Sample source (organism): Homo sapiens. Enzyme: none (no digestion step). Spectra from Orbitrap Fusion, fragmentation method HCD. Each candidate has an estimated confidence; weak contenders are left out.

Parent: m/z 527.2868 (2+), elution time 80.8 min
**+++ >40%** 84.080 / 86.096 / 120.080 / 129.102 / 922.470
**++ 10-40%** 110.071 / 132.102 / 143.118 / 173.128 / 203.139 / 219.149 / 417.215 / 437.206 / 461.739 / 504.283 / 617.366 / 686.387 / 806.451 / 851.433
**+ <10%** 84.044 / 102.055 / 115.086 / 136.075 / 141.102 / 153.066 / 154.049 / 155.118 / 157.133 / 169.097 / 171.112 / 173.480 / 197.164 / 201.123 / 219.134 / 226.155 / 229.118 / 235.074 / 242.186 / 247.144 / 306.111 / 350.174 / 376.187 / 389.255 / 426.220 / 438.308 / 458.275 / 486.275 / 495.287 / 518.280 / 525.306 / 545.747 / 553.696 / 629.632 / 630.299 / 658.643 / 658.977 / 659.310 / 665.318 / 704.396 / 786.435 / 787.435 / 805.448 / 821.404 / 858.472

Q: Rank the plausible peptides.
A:
- KLFDISM[+15.9949]AI - 99%

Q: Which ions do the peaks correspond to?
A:
mz,ion
132.102,y1
203.139,y2
350.174,y3
437.206,y4
665.318,y6
242.186,b2
389.255,b3
504.283,b4
617.366,b5
704.396,b6
851.433,b7
426.220,b7²⁺
922.470,b8
461.739,b8²⁺
486.275,b4-H2O
686.387,b6-H2O
787.435,b7-CH4SO
417.215,b7-H2O²⁺
858.472,b8-CH4SO
495.287,precursor-CH4SO²⁺
518.280,precursor-H2O²⁺
173.128,internal IS-CO
201.123,internal IS
229.118,internal DI
235.074,internal SM[+15.9949]
306.111,internal SM[+15.9949]A
376.187,internal LFD
84.080,imm. K-NH3
86.096,imm. L/I
120.080,imm. F

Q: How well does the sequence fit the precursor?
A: The calculated m/z is 527.2861, so the error is +1.4 ppm.

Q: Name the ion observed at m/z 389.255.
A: The m/z 389.255 peak is b3, meaning the first 3 residues (KLF), charge 1+.

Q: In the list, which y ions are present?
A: y1, y2, y3, y4 and y6.

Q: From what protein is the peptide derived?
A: Phosphatidylinositol 4-kinase beta (PI4KB, Q9UBF8), residues 137 to 145.